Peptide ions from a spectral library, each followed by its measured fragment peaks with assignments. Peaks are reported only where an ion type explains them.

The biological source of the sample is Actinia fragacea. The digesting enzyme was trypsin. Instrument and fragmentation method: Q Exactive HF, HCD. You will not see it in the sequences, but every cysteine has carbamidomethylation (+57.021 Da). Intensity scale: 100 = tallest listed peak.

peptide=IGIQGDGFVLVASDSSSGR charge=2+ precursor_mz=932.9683
101.071 15 <immonium Q> | 120.080 14 <immonium F> | 171.112 20 <b2> |
175.118 15 <y1> | 242.149 17 <int IQ> | 284.196 16 <b3> |
299.170 11 <int GIQ> | 301.113 13 <int QGD> | 493.234 31 <y5> |
584.296 9 <b6> | 608.262 10 <y6> | 695.290 32 <y7> |
760.391 10 <a8> | 766.329 96 <y8> | 782.361 7 <y16-H2O++> |
782.869 14 <y16-NH3++> | 788.384 10 <b8> | 865.397 58 <y9> |
887.451 16 <b9> | 923.965 8 <precursor-H2O++> | 978.480 100 <y10> |
1000.542 10 <b10> | 1077.550 58 <y11> | 1224.611 23 <y12> |
1281.635 66 <y13> | 1396.662 14 <y14> | 1453.688 76 <y15> |
1564.722 12 <y16-NH3> | 1581.730 8 <y16>
Est. probability: 0.99

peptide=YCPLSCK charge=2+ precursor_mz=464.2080
129.102 18 <y1-H2O> | 130.086 6 <y1-NH3> | 133.043 6 <immonium C(cam)> |
136.076 100 <immonium Y> | 147.113 14 <y1> | 183.149 7 <int PL-CO> |
201.123 2 <int LS> | 211.144 7 <int PL> | 248.070 6 <int SC> |
289.132 3 <y2-H2O> | 296.106 13 <a2> | 298.176 7 <int PLS> |
302.660 8 <y5++> | 307.143 21 <y2> | 324.101 18 <b2> |
371.174 3 <int CPL> | 373.669 2 <y6-H2O++> | 376.165 3 <y3-H2O> |
382.675 4 <y6++> | 394.175 44 <y3> | 458.206 6 <int CPLS> |
489.246 2 <y4-H2O> | 507.259 12 <y4> | 586.300 6 <y5-H2O> |
604.311 85 <y5> | 764.339 4 <y6>
Est. probability: 0.99

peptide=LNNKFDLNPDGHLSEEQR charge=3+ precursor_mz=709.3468
101.071 15 <immonium Q> | 110.072 51 <immonium H> | 120.081 15 <immonium F> |
175.119 29 <y1> | 183.113 19 <int LS-H2O> | 195.088 17 <int GH> |
200.140 14 <a2> | 201.123 15 <int LS> | 213.087 18 <int PD> |
228.135 75 <b2> | 229.093 17 <int NN> | 243.146 29 <int NK> |
258.108 13 <int EQ> | 303.178 42 <y2> | 449.723 20 <y7++> |
478.233 26 <y8++> | 575.269 23 <y10-H2O++> | 584.273 74 <y10++> |
641.294 30 <y11++> | 648.294 100 <y5> | 671.651 12 <y17+++> |
697.834 12 <y12++> | 703.672 14 <precursor-NH3+++> | 732.363 16 <b6> |
755.353 18 <y13++> | 755.847 19 <y13++ isotope> | 761.378 80 <y6> |
828.886 38 <y14++> | 829.383 45 <y14++ isotope> | 892.927 14 <y15++> |
893.428 18 <y15++ isotope> | 898.432 14 <y7> | 955.458 46 <y8> |
1070.479 16 <y9> | 1167.536 65 <y10>
Est. probability: 0.99